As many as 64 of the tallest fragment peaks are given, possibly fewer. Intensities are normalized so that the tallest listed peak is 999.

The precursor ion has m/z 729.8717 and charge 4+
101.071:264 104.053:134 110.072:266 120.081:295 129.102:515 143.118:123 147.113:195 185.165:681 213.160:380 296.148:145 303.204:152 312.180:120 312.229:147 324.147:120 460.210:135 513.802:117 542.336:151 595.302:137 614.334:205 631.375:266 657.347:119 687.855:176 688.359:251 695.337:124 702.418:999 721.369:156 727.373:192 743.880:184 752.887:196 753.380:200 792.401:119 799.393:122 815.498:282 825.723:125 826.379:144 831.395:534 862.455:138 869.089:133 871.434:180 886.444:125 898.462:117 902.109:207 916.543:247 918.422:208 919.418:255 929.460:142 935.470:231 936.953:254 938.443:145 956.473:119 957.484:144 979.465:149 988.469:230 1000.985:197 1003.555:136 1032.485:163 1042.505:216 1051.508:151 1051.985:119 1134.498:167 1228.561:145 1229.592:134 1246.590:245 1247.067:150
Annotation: a2 = 185.165 | y21^3+ = 831.395 | y1-H2O = 129.102 | b2 = 213.160 | immonium F = 120.081 | immonium Q = 101.071 | y16^2+ = 936.953 | y21^2+ = 1246.590 | y23^3+ = 902.109 | b17^2+ = 1000.985 | y1 = 147.113 | b12^2+ = 721.369 | y5 = 542.336 | b3 = 312.229 | y9-NH3 M+1 = 957.484 | immonium M = 104.053 | y22^3+ = 869.089 | y9-NH3 = 956.473 | y6 = 657.347
Best candidate: IVVLPKIDQFYSMIEEGMKDPAINK + a calcium ion in place of two protons (+37.947 Da) (site open)
Estimated confidence: low, 40%
Other possibilities: n/a
Neutral mass: 2915.458 Da

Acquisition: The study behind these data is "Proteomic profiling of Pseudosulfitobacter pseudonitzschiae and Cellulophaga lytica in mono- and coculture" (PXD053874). Species in the dataset: Cellulophaga lytica and Pseudosulfitobacter pseudonitzschiae. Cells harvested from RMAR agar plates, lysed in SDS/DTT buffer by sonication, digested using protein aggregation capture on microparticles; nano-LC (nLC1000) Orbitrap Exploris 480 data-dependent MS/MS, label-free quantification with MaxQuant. Proteolysis was carried out with trypsin. Fragmentation: HCD; instrument: Orbitrap Exploris 480.